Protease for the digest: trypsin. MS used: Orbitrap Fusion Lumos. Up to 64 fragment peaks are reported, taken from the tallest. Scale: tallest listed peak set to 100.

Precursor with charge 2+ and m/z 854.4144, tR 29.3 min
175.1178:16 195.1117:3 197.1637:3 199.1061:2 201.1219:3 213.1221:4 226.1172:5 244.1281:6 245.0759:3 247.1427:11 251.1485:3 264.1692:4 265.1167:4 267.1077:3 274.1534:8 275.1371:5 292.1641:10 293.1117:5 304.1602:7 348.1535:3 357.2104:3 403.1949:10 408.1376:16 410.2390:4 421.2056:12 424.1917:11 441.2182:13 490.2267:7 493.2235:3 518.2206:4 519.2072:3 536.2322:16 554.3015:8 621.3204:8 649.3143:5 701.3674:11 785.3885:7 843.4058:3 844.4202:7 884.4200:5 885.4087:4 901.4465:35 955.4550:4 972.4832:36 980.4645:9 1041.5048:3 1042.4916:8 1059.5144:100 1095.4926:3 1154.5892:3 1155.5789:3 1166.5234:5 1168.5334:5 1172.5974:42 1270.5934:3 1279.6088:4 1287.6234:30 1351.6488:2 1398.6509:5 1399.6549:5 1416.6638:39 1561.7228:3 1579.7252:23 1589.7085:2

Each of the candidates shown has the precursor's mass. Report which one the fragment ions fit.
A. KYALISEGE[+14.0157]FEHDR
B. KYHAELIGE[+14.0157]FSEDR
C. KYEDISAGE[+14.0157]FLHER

C; KYEDISAGE[+14.0157]FLHER. Per candidate, the matched b and y ions number 4 for A, 5 for B and 17 for C.

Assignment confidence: probable, 90%
Interpreted peaks: y9 (1059.5144), y10 (1172.5974), y12 (1416.6638), y8 (972.4832), y7 (901.4465), y11 (1287.6234), y13 (1579.7252), y1 (175.1178), b4 (536.2322), internal YED (408.1376), y3 (441.2182), b3 (421.2056), y5 (701.3674), y3-NH3 (424.1917), b2 (292.1641), b3-H2O (403.1949), y4 (554.3015), a5 (621.3204), y9-NH3 (1042.4916), b2-H2O (274.1534), y2 (304.1602), y6 (844.4202), b2-NH3 (275.1371), y12-H2O isotope (1399.6549), y12-H2O (1398.6509), internal YE (293.1117), y7-NH3 (884.4200), b5 (649.3143), internal YE-CO (265.1167), b4-H2O (518.2206), a2 (264.1692), y8-NH3 (955.4550), y9-H2O (1041.5048), y11-NH3 (1270.5934), internal HE (267.1077), internal IS (201.1219), internal ED (245.0759), y10-NH3 (1155.5789), internal LH (251.1485), y13-H2O (1561.7228), b4-NH3 (519.2072), internal GE[+14.0157]F (348.1535), y10-H2O (1154.5892)